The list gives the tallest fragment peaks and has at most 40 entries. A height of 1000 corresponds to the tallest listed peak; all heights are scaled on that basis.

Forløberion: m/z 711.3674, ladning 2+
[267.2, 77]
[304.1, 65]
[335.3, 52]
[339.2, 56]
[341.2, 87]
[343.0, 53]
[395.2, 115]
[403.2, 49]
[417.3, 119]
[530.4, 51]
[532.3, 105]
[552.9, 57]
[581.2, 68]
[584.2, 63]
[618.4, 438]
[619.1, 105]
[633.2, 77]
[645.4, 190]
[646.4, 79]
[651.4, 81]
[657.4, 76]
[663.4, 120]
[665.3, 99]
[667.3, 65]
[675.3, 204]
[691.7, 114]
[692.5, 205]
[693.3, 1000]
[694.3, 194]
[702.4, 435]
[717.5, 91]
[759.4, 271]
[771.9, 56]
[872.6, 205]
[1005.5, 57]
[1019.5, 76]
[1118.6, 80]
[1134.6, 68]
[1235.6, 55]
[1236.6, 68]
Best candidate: SVTDFLNDLLER
Certainty: very strong, 99%
Not ruled out: nothing close
PTMs: none; Formula: C62H100N16O22; Mass error: +0.3 ppm; Cleavages seen: 9 of 11; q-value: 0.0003; Precursor neutral mass: 1420.720 Da; Order not fixed by the main ion series: S1-V2, E11-R12
Peak annotations:
[267.2, 77] "unknown"
[304.1, 65] "y(2)"
[335.3, 52] "unknown"
[339.2, 56] "unknown"
[341.2, 87] "unknown"
[343.0, 53] "unknown"
[395.2, 115] "unknown"
[403.2, 49] "b(4)"
[417.3, 119] "y(3)"
[530.4, 51] "y(4)"
[532.3, 105] "b(5)-H2O"
[552.9, 57] "unknown"
[581.2, 68] "unknown"
[584.2, 63] "unknown"
[618.4, 438] "y(10)(2+)"
[619.1, 105] "unknown"
[633.2, 77] "unknown"
[645.4, 190] "y(5)"
[646.4, 79] "y(5) isotope"
[651.4, 81] "unknown"
[657.4, 76] "unknown"
[663.4, 120] "b(6)"
[665.3, 99] "unknown"
[667.3, 65] "unknown"
[675.3, 204] "unknown"
[691.7, 114] "unknown"
[692.5, 205] "unknown"
[693.3, 1000] "unknown"
[694.3, 194] "unknown"
[702.4, 435] "prec-H2O(2+)"
[717.5, 91] "unknown"
[759.4, 271] "y(6)"
[771.9, 56] "unknown"
[872.6, 205] "y(7)"
[1005.5, 57] "b(9)"
[1019.5, 76] "y(8)"
[1118.6, 80] "b(10)"
[1134.6, 68] "y(9)"
[1235.6, 55] "y(10)"
[1236.6, 68] "unknown"

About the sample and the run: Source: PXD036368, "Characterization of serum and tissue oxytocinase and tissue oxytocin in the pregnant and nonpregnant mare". The specimen is from Equus caballus. Protease: trypsin. Instrument used: Orbitrap Fusion. Low-resolution MS/MS; allow 0.5 m/z on fragment masses.